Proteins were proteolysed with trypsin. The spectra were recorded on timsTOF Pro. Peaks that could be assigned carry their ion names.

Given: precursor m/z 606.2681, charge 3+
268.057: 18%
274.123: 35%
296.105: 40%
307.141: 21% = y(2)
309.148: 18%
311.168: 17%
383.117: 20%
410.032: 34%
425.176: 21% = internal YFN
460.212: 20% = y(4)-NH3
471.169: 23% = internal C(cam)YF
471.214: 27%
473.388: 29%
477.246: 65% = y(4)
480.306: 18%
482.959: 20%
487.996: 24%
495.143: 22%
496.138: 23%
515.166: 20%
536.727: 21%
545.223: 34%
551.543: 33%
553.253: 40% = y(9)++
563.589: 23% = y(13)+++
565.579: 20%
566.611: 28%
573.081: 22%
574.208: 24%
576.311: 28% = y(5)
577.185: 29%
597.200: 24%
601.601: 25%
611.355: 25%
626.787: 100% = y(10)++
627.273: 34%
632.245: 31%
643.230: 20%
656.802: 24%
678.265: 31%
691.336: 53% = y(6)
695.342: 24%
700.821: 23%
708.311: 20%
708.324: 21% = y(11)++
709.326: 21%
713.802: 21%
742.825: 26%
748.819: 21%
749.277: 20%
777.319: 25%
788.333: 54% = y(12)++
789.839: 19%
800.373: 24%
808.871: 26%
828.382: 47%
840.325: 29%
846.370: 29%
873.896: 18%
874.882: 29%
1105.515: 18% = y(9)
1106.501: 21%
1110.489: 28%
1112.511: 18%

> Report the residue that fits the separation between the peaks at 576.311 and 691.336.
A residue mass of 115.027, that of aspartate (D), matches the observed gap of 115.025.

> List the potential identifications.
AGLC(cam)YFNYHDVGIC(cam)K
How sure: 0.99